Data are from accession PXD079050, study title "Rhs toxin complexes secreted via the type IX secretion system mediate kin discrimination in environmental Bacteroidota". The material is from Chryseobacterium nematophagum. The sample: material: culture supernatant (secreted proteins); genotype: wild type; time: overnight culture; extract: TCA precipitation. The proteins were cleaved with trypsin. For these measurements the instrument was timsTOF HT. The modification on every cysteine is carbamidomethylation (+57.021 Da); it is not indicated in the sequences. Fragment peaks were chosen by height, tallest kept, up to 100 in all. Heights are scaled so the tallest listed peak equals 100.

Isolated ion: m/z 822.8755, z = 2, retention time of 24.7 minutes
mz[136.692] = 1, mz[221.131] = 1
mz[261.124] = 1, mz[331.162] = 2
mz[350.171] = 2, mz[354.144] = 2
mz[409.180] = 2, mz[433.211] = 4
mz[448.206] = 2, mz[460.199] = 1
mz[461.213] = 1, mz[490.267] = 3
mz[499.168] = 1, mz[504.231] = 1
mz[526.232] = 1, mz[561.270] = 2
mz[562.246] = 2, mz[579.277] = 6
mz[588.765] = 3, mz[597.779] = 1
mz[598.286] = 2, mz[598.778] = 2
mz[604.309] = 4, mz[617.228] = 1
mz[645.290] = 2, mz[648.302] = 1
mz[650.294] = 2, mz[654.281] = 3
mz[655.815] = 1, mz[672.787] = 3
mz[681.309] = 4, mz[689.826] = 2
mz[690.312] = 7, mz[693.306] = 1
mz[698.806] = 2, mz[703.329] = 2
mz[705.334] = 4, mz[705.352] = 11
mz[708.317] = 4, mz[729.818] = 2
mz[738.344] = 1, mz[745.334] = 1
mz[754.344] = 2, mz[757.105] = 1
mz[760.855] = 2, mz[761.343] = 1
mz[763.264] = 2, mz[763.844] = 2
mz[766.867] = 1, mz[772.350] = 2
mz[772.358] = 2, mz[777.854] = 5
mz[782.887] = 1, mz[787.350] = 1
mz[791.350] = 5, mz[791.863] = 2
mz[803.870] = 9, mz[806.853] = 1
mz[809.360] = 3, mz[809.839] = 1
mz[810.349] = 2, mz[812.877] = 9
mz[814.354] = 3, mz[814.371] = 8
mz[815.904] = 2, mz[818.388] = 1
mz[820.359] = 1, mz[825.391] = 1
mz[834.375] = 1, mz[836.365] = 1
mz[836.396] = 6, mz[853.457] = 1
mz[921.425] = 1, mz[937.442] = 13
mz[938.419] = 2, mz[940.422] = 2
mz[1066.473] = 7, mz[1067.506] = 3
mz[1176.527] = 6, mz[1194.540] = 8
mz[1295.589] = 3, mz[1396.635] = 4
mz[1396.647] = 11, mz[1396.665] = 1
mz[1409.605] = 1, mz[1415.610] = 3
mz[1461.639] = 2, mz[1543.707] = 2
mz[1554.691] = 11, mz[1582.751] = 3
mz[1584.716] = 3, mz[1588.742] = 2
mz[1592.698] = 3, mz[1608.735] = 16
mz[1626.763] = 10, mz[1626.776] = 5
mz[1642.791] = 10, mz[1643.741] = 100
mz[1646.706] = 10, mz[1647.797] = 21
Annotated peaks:
a2: 221.13
internal TTQ: 331.16
b3: 350.17
b4-H2O: 433.21
y5: 490.27
b5-H2O: 561.27
b5-NH3: 562.25
b5: 579.28
y11-H2O^2: 588.77
y11^2: 597.78
y6: 604.31
y12^2: 648.30
y13-H2O^2: 689.83
b6-H2O: 690.31
y7: 705.35
b6: 708.32
y14-NH3^2: 763.84
y14^2: 772.36
b7-H2O: 791.35
b7: 809.36
parent-NH3^2: 814.37
y8-H2O: 818.39
y8: 836.40
y9: 937.44
b8: 940.42
y10: 1066.47
y11-H2O: 1176.53
y11: 1194.54
y12: 1295.59
y13: 1396.64
b13-H2O: 1409.61
y14: 1543.71
Call: TFTTQETMTNANSAK
How sure: very high, 99%
PTMs: none
Formula: C67H109N19O27S
Precursor error: -5.9 ppm
Explained intensity: 29%
Bond coverage: 10 of 14
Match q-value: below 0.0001
Species: Chryseobacterium nematophagum
Observed mass: 1643.736 Da